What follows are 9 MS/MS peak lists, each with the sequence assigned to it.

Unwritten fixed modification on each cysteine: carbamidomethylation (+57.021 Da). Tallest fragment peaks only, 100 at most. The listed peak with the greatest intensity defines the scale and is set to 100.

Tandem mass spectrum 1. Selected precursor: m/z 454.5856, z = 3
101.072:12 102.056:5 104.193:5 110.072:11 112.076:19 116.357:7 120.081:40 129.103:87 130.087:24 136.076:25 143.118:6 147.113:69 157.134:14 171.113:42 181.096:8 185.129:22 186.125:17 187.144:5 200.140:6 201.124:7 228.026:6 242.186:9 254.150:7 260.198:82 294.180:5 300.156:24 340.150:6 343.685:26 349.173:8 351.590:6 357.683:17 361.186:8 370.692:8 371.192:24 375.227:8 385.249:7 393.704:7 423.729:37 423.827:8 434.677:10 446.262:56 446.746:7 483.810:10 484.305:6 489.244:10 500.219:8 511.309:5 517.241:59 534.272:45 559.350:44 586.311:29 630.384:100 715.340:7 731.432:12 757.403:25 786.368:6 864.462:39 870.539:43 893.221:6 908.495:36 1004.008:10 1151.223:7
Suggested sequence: KQYNPTAIADLK
Chance of being right: 0.99
Matched intensity: 56%
Backbone bonds with an ion: 8 of 11
Taxon: Flavobacterium johnsoniae
Neutral mass: 1360.735 Da
Peak labels: 147.113 y1, 260.198 y2, 375.227 y3, 446.262 y4, 559.350 y5, 630.384 y6, 731.432 y7, 534.272 b4, 129.103 y1-H2O, 130.087 y1-NH3, 242.186 y2-H2O, 517.241 b4-NH3, 715.340 b6-NH3, 357.683 b6-H2O 2+, 157.134 int AI-CO, 185.129 int AI, 300.156 int IAD, 371.192 int AIAD, 101.072 Q immonium, 136.076 Y immonium

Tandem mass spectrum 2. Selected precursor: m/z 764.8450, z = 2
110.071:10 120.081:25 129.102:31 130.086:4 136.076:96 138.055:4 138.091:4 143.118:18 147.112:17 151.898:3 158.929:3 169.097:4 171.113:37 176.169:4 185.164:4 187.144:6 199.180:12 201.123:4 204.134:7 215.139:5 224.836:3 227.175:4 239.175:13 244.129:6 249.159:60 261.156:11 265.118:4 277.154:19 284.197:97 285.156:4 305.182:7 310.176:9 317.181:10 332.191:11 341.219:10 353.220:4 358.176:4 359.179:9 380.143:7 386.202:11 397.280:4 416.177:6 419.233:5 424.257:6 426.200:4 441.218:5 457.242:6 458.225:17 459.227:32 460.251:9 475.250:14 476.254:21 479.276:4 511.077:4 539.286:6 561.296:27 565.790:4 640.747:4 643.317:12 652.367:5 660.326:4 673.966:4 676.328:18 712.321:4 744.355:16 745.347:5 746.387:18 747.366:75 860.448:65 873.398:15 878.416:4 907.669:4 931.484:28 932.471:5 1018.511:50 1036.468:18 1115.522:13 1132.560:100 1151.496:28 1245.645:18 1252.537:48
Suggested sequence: LYTDYETGEFYK
Chance of being right: 0.99
Matched intensity: 30%
Backbone bonds with an ion: 8 of 11
Taxon: Flavobacterium johnsoniae
Neutral mass: 1527.675 Da
Peak labels: 147.112 y1, 310.176 y2, 457.242 y3, 744.355 y6, 873.398 y7, 1036.468 y8, 1151.496 y9, 1252.537 y10, 277.154 b2, 129.102 y1-H2O, 130.086 y1-NH3, 249.159 a2, 380.143 int YTD, 120.081 F immonium, 136.076 Y immonium

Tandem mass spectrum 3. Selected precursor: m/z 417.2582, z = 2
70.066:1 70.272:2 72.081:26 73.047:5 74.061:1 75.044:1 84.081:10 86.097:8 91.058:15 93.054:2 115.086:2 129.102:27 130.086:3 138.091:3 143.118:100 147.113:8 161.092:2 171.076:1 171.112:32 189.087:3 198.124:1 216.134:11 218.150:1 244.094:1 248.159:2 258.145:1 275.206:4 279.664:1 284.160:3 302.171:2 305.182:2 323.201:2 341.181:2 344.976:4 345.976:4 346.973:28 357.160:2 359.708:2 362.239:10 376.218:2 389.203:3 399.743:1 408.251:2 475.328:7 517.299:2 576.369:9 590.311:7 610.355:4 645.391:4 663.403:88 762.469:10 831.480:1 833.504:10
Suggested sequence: AVSTISKK
Chance of being right: 0.99
Matched intensity: 80%
Backbone bonds with an ion: 7 of 7
Taxon: Flavobacterium johnsoniae
Neutral mass: 832.502 Da
Peak labels: 147.113 y1, 275.206 y2, 362.239 y3, 475.328 y4, 576.369 y5, 663.403 y6, 762.469 y7, 171.112 b2, 258.145 b3, 129.102 y1-H2O, 130.086 y1-NH3, 645.391 y6-H2O, 323.201 y6-H2O 2+, 341.181 b4-H2O, 143.118 a2, 408.251 parent-H2O 2+, 833.504 parent, 161.092 int ST-CO, 171.076 int ST-H2O, 189.087 int ST, 198.124 int SK-H2O, 216.134 int SK, 284.160 int STI-H2O, 302.171 int STI, 389.203 int STIS, 72.081 V immonium, 74.061 T immonium, 84.081 K-NH3 immonium, 86.097 L/I immonium

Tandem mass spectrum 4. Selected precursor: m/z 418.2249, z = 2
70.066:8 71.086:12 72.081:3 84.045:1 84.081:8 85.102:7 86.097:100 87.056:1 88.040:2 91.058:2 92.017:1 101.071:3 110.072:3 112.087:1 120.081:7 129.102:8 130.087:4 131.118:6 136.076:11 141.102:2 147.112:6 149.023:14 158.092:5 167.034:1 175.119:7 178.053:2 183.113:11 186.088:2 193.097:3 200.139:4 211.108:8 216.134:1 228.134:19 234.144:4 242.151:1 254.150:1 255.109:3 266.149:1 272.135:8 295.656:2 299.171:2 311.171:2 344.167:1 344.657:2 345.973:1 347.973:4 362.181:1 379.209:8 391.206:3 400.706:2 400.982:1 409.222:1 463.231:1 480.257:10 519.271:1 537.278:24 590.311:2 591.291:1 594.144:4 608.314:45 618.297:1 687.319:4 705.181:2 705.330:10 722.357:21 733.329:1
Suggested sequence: LNAGTGFR
Chance of being right: 0.99
Matched intensity: 63%
Backbone bonds with an ion: 6 of 7
Neutral mass: 834.435 Da
Peak labels: 175.119 y1, 379.209 y3, 480.257 y4, 537.278 y5, 608.314 y6, 722.357 y7, 228.134 b2, 299.171 b3, 158.092 y1-NH3, 362.181 y3-NH3, 463.231 y4-NH3, 519.271 y5-H2O, 591.291 y6-NH3, 295.656 y6-H2O 2+, 705.330 y7-NH3, 211.108 b2-NH3, 200.139 a2, 409.222 parent-H2O 2+, 186.088 int NA, 86.097 L/I immonium, 87.056 N immonium, 112.087 R-NH3 immonium, 120.081 F immonium

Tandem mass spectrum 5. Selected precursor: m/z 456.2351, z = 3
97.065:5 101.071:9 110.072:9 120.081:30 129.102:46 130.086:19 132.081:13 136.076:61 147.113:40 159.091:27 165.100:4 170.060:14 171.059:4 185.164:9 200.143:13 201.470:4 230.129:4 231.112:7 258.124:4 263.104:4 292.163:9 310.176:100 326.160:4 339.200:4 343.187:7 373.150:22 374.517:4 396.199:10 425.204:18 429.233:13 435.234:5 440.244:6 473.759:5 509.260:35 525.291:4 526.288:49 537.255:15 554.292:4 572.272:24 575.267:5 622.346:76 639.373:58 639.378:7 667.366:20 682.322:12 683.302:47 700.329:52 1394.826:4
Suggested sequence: WRNPLQFDYK
Chance of being right: 0.99
Matched intensity: 66%
Backbone bonds with an ion: 6 of 9
Taxon: Flavobacterium johnsoniae
Neutral mass: 1365.683 Da
Peak labels: 147.113 y1, 310.176 y2, 425.204 y3, 572.272 y4, 700.329 y5, 343.187 b2, 667.366 b5, 129.102 y1-H2O, 130.086 y1-NH3, 292.163 y2-H2O, 682.322 y5-H2O, 683.302 y5-NH3, 326.160 b2-NH3, 537.255 b4-NH3, 429.233 a3, 639.373 a5, 263.104 int FD, 339.200 int PLQ, 101.071 Q immonium, 120.081 F immonium, 136.076 Y immonium, 159.091 W immonium

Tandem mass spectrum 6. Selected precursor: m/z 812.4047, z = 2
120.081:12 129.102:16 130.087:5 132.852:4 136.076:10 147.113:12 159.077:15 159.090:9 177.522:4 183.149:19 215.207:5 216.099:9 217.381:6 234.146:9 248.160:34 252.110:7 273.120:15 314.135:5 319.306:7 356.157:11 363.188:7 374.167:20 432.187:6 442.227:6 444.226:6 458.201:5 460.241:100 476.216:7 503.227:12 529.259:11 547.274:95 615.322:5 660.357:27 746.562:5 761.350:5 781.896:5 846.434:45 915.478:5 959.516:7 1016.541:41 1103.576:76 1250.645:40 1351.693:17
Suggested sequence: TGNTFSGLWISPDTK
Chance of being right: 0.99
Matched intensity: 86%
Backbone bonds with an ion: 13 of 14
Taxon: Flavobacterium johnsoniae
Neutral mass: 1622.795 Da
Peak labels: 147.113 y1, 248.160 y2, 363.188 y3, 460.241 y4, 547.274 y5, 660.357 y6, 846.434 y7, 959.516 y8, 1016.541 y9, 1103.576 y10, 1250.645 y11, 1351.693 y12, 159.077 b2, 273.120 b3, 374.167 b4, 129.102 y1-H2O, 130.087 y1-NH3, 442.227 y4-H2O, 529.259 y5-H2O, 356.157 b4-H2O, 503.227 b5-H2O, 761.350 b8-NH3, 216.099 int NT, 314.135 int PDT, 444.226 int SGLW, 120.081 F immonium, 159.090 W immonium

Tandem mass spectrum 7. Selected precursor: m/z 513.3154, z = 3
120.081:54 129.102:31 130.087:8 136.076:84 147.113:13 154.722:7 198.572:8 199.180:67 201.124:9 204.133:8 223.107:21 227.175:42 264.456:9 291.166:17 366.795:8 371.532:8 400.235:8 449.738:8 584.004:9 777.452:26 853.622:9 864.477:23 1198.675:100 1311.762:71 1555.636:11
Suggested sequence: IILPELRGEIISGK
Chance of being right: 0.90
Matched intensity: 56%
Backbone bonds with an ion: 5 of 13
Taxon: Flavobacterium johnsoniae
Neutral mass: 1536.924 Da
Peak labels: 147.113 y1, 204.133 y2, 291.166 y3, 1198.675 y11, 1311.762 y12, 227.175 b2, 129.102 y1-H2O, 130.087 y1-NH3, 199.180 a2, 201.124 int IS

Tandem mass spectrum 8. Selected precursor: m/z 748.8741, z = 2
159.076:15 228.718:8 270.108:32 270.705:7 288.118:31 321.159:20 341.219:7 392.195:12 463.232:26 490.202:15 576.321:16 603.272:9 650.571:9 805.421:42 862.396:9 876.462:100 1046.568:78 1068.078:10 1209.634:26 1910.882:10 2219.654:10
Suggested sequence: TGEVSFEQM[+15.9949]LLAR
Chance of being right: 0.90
Matched intensity: 59%
Backbone bonds with an ion: 3 of 12
Taxon: Flavobacterium johnsoniae
Neutral mass: 1495.734 Da
Peak labels: 876.462 y7, 1209.634 y10, 159.076 b2, 288.118 b3, 1046.568 y9-CH4SO, 270.108 b3-H2O, 603.272 b6-H2O

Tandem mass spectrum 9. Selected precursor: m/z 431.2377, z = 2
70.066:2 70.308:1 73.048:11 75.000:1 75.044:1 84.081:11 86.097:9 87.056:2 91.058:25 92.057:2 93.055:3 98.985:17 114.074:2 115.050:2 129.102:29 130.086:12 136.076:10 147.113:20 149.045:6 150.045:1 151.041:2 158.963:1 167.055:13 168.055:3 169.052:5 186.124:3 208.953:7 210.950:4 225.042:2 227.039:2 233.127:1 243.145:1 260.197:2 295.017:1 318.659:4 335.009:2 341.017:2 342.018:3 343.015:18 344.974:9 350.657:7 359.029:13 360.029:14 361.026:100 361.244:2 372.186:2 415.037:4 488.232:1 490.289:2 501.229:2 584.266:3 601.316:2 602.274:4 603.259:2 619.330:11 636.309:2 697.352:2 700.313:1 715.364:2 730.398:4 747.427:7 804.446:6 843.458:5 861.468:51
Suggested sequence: GGKEETIK
Chance of being right: 0.99
Matched intensity: 38%
Backbone bonds with an ion: 7 of 7
Taxon: Flavobacterium johnsoniae
Neutral mass: 860.461 Da
Peak labels: 147.113 y1, 260.197 y2, 361.244 y3, 490.289 y4, 619.330 y5, 747.427 y6, 804.446 y7, 115.050 b2, 243.145 b3, 372.186 b4, 501.229 b5, 602.274 b6, 715.364 b7, 129.102 y1-H2O, 130.086 y1-NH3, 601.316 y5-H2O, 730.398 y6-NH3, 584.266 b6-H2O, 697.352 b7-H2O, 87.056 a2, 861.468 parent, 84.081 K-NH3 immonium, 86.097 L/I immonium

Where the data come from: The biological material was derived from Flavobacterium johnsoniae. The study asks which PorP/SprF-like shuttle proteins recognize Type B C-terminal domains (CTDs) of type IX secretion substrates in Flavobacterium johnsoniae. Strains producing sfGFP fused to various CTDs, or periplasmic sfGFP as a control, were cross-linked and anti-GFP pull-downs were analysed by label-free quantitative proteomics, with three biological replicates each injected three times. Peptides were produced with trypsin as the protease. Measurements were performed with Q Exactive Plus as the instrument. Fragment m/z values are singly charged equivalents where a charge could be assigned, and as recorded otherwise.